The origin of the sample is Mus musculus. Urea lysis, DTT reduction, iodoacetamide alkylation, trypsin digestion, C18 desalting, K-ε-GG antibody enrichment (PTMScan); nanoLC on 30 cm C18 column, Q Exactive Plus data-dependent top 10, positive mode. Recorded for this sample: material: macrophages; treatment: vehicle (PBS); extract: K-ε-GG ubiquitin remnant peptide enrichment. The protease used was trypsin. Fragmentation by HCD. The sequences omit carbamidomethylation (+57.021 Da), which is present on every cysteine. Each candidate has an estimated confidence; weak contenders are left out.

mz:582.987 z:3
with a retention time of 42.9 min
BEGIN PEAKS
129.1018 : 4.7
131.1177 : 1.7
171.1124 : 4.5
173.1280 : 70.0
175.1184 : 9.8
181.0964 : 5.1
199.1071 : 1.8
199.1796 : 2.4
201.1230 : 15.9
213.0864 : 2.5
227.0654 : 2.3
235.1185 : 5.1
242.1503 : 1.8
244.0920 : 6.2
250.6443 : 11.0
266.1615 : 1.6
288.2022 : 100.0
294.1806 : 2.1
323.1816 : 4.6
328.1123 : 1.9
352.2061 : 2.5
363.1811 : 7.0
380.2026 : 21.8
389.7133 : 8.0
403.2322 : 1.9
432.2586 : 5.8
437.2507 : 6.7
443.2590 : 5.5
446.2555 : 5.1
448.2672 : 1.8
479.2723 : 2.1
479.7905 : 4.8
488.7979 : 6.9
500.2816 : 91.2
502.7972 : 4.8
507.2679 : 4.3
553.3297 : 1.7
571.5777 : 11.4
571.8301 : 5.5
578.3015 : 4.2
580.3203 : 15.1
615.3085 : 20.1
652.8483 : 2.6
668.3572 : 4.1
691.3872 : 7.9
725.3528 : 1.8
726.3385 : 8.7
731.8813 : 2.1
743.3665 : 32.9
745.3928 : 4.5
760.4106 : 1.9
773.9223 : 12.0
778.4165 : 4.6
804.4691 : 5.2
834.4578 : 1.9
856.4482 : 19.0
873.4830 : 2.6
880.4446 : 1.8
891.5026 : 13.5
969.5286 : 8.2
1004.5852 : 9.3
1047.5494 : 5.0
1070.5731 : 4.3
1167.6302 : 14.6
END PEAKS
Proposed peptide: TVK[GG]HPTLLQDPDLR, probability 0.99
Intensity explained: 86% | Backbone bonds with an ion: 12 of 13 | From protein: Sorting nexin-2 (Snx2, Q9CWK8) | Organism: Mus musculus | Measured neutral mass: 1745.939 Da | Order not fixed by the main ion series: T1-V2
Peak assignments:
171.1124,internal-PT-CO
173.1280,a2
175.1184,y1
181.0964,internal-PT-H2O
199.1071,internal-PT
201.1230,b2
213.0864,internal-DP
235.1185,internal-HP
242.1503,internal-LQ
244.0920,internal-QD
250.6443,y4++
288.2022,y2
328.1123,internal-DPD
352.2061,internal-K[GG]H-CO
363.1811,y6-H2O++
380.2026,internal-K[GG]H
389.7133,b6++
403.2322,y3
437.2507,b7-H2O++
443.2590,b3
446.2555,b7++
479.2723,internal-VK[GG]H
500.2816,y4
502.7972,b8++
553.3297,internal-PTLLQ
578.3015,internal-K[GG]HPT
580.3203,b4
615.3085,y5
652.8483,y11++
668.3572,internal-PTLLQD
725.3528,y6-H2O
726.3385,y6-NH3
743.3665,y6
760.4106,b6-H2O
773.9223,y12++
778.4165,b6
856.4482,y7
891.5026,b7
969.5286,y8
1004.5852,b8
1070.5731,y9
1167.6302,y10